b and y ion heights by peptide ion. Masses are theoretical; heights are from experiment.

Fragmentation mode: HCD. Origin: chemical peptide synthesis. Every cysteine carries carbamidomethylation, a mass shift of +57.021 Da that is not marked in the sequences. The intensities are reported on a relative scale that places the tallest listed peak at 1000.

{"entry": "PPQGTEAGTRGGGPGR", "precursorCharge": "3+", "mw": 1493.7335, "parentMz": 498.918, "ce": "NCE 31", "peakList": [[175.119,27,"y1"],[195.113,27,"b2"],[407.718,54,"y9++"],[443.236,270,"y5"],[498.249,54,"b10++"],[500.258,81,"y6"],[507.757,27,"y11++"],[558.281,54,"y12++"],[583.781,54,"b13++"],[586.792,676,"y13++"],[610.283,54,"b6"],[650.821,568,"y14++"],[660.818,54,"b15++"],[699.348,1000,"y15++"]]}

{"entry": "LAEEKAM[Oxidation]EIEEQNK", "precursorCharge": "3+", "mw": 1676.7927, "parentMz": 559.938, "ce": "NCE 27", "peakList": [[147.113,30,"y1"],[185.128,320,"b2"],[261.156,50,"y2"],[314.171,20,"b3"],[389.214,30,"y3"],[459.715,30,"b8++"],[518.257,80,"y4"],[618.300,100,"y10++"],[647.299,210,"y5"],[682.822,210,"y11++"],[747.343,970,"y12++"],[760.384,70,"y6"],[782.862,1000,"y13++"],[789.381,20,"b7"],[889.426,50,"y7"],[918.424,70,"b8"],[1036.462,30,"y8"],[1107.499,70,"y9"]]}

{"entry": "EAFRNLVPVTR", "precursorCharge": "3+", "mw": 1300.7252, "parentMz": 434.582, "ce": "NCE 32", "peakList": [[175.119,80,"y1"],[236.648,110,"y4++"],[276.167,50,"y2"],[375.235,70,"y3"],[472.288,1000,"y4"],[504.257,20,"b4"],[551.330,30,"y9++"],[571.356,20,"y5"],[586.849,10,"y10++"],[618.299,150,"b5"],[731.383,220,"b6"],[830.452,30,"b7"]]}

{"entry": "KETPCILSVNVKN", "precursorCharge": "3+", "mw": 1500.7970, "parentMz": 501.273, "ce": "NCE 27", "peakList": [[133.061,240,"y1"],[261.156,230,"y2"],[287.171,50,"y5++"],[308.642,200,"b5++"],[330.687,40,"y6++"],[359.193,80,"b3"],[360.224,80,"y3"],[365.184,140,"b6++"],[387.229,110,"y7++"],[421.726,70,"b7++"],[456.245,100,"b4"],[465.242,70,"b8++"],[474.267,390,"y4"],[572.313,40,"y10++"],[573.336,230,"y5"],[616.276,690,"b5"],[621.332,20,"b11++"],[660.367,1000,"y6"],[729.360,870,"b6"],[773.452,400,"y7"],[842.444,100,"b7"],[886.536,40,"y8"],[929.476,50,"b8"],[1142.587,20,"b10"],[1241.656,20,"b11"]]}

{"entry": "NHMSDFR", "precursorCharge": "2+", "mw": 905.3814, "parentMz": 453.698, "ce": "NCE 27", "peakList": [[175.119,100,"y1"],[252.109,530,"b2"],[322.187,1000,"y2"],[383.150,100,"b3"],[396.677,260,"y6++"],[524.246,210,"y4"],[585.209,200,"b5"],[655.287,700,"y5"]]}

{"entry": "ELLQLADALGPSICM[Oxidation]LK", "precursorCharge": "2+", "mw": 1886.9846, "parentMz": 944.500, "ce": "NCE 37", "peakList": [[147.113,80,"y1"],[243.134,1000,"b2"],[260.197,90,"y2"],[356.218,300,"b3"],[407.232,190,"y3"],[484.277,250,"b4"],[567.263,440,"y4"],[597.361,80,"b5"],[668.398,30,"b6"],[680.347,100,"y5"],[767.379,40,"y6"],[783.425,50,"b7"],[854.462,30,"b8"],[864.432,290,"y7"],[921.453,560,"y8"],[1034.537,150,"y9"],[1105.574,100,"y10"],[1220.601,90,"y11"],[1291.638,100,"y12"],[1404.723,50,"y13"]]}

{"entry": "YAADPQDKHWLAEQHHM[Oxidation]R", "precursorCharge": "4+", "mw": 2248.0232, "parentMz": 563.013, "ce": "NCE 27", "peakList": [[235.108,359,"b2"],[306.145,51,"b3"],[362.669,51,"y5++"],[421.172,103,"b4"],[454.216,51,"y10+++"],[459.213,51,"y3"],[462.709,26,"y7++"],[496.914,51,"y11+++"],[519.251,51,"y8++"],[535.256,26,"y12+++"],[596.272,26,"y4"],[610.294,1000,"y14+++"],[612.291,77,"y9++"],[648.636,179,"y15+++"],[663.317,26,"b11++"],[672.315,846,"y16+++"],[680.820,51,"y10++"],[695.994,461,"y17+++"],[744.867,26,"y11++"],[763.357,26,"b13++"],[802.381,26,"y12++"],[914.937,26,"y14++"],[924.410,26,"y7"]]}

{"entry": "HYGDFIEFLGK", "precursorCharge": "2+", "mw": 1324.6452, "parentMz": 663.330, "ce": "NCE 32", "peakList": [[147.113,230,"y1"],[204.134,880,"y2"],[301.130,1000,"b2"],[317.218,400,"y3"],[358.151,40,"b3"],[367.169,30,"b6++"],[431.690,50,"b7++"],[464.287,370,"y4"],[473.178,170,"b4"],[505.224,40,"b8++"],[593.329,200,"y5"],[620.246,250,"b5"],[706.413,70,"y6"],[733.330,290,"b6"],[853.482,120,"y7"],[862.373,680,"b7"],[968.509,50,"y8"],[1009.441,500,"b8"],[1025.530,640,"y9"],[1122.526,160,"b9"],[1179.547,60,"b10"],[1188.594,490,"y10"]]}

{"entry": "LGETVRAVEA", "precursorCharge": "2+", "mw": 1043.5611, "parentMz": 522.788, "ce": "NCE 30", "peakList": [[171.113,510,"b2"],[219.098,160,"y2"],[300.155,210,"b3"],[328.690,40,"b6++"],[364.208,140,"b7++"],[401.203,60,"b4"],[413.743,70,"b8++"],[478.264,130,"b9++"],[500.271,30,"b5"],[545.304,190,"y5"],[644.373,220,"y6"],[656.373,180,"b6"],[727.410,250,"b7"],[745.420,540,"y7"],[826.478,530,"b8"],[874.463,400,"y8"],[931.484,1000,"y9"],[955.521,130,"b9"]]}

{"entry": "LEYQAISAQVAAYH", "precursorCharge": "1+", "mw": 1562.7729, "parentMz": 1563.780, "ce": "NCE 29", "peakList": [[156.077,270,"y1"],[243.134,90,"b2"],[319.140,200,"y2"],[390.177,220,"y3"],[461.214,460,"y4"],[534.256,100,"b4"],[560.283,430,"y5"],[605.293,880,"b5"],[688.341,470,"y6"],[718.377,680,"b6"],[759.378,350,"y7"],[805.409,260,"b7"],[846.410,1000,"y8"],[876.446,280,"b8"],[959.495,270,"y9"],[1004.505,450,"b9"],[1030.532,220,"y10"],[1103.573,580,"b10"],[1174.610,340,"b11"],[1245.647,400,"b12"],[1321.654,270,"y12"],[1408.711,230,"b13"]]}

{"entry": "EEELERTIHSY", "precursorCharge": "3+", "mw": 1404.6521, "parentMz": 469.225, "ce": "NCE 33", "peakList": [[182.081,640,"y1"],[259.092,100,"b2"],[269.113,1000,"y2"],[388.706,270,"y6++"],[406.172,420,"y3"],[453.227,820,"y7++"],[509.769,830,"y8++"],[519.256,60,"y4"],[574.291,640,"y9++"],[620.304,90,"y5"],[638.812,130,"y10++"],[776.405,40,"y6"],[887.411,30,"b7"],[905.448,90,"y7"],[1000.495,40,"b8"]]}

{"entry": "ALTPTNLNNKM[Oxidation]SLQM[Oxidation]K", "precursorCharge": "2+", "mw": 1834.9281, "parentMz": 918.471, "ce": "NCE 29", "peakList": [[147.113,50,"y1"],[185.128,320,"b2"],[286.176,170,"b3"],[294.148,230,"y2"],[422.207,70,"y3"],[484.277,60,"b5"],[535.291,40,"y4"],[622.323,110,"y5"],[676.837,50,"y11++"],[711.404,30,"b7"],[727.361,60,"y12++"],[769.358,90,"y6"],[775.887,1000,"y13++"],[826.411,260,"y14++"],[897.453,70,"y7"],[1011.496,50,"y8"],[1125.539,130,"y9"],[1238.623,90,"y10"],[1301.652,20,"b12"],[1352.666,50,"y11"],[1414.736,50,"b13"],[1453.714,50,"y12"],[1542.794,30,"b14"],[1550.766,140,"y13"]]}